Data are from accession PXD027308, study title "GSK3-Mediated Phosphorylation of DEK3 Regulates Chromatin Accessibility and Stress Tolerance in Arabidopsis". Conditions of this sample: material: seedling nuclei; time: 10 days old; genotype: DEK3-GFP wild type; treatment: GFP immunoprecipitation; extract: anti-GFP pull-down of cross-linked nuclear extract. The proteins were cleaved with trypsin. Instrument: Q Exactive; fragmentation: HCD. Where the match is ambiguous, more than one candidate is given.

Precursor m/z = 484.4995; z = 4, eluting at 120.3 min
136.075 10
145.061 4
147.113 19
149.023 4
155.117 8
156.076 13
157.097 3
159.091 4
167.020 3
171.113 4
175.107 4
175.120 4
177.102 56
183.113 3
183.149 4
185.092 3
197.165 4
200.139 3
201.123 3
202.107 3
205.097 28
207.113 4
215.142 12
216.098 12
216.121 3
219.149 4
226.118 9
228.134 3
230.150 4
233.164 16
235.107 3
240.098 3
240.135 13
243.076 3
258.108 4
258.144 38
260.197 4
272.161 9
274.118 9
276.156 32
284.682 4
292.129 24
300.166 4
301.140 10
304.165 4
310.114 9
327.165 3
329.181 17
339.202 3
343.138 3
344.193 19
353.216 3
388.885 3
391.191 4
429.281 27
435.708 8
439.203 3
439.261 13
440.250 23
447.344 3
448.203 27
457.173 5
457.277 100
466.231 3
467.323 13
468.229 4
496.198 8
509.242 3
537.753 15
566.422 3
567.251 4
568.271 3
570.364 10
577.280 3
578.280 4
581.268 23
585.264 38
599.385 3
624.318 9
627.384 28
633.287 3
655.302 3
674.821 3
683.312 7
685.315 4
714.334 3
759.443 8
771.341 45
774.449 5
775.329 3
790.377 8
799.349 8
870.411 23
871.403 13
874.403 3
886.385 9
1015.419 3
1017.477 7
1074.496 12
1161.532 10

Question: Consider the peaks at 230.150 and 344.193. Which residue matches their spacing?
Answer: The gap is 114.043, which matches asparagine (N), residue mass 114.043.

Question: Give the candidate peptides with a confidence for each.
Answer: {"KTNILGFSGFVWHGDEK": 0.99}

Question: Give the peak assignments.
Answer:
147.11	y1
276.16	y2
448.20	y4
585.26	y5
771.34	y6
870.41	y7
435.71	y7^2
1017.48	y8
509.24	y8^2
1074.50	y9
537.75	y9^2
1161.53	y10
581.27	y10^2
683.31	y12^2
230.15	b2
344.19	b3
457.28	b4
570.36	b5
627.38	b6
774.45	b7
258.14	y2-H2O
567.25	y5-H2O
327.17	b3-NH3
439.26	b4-H2O
440.25	b4-NH3
429.28	a4
599.39	a6
145.06	int SG
171.11	int LG
177.10	int GF-CO
200.14	int NI-CO
205.10	int GF
207.11	int FS-CO
216.10	int TN
228.13	int NI
235.11	int FS
274.12	int GFS-H2O
292.13	int GFS
304.17	int GFV
310.11	int HGD
329.18	int TNI
159.09	Imm-W

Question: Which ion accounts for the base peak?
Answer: That's b4 at m/z 457.277, in other words the first 4 residues (KTNI), charge 1+.

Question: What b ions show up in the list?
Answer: b2, b3, b4, b5, b6 and b7.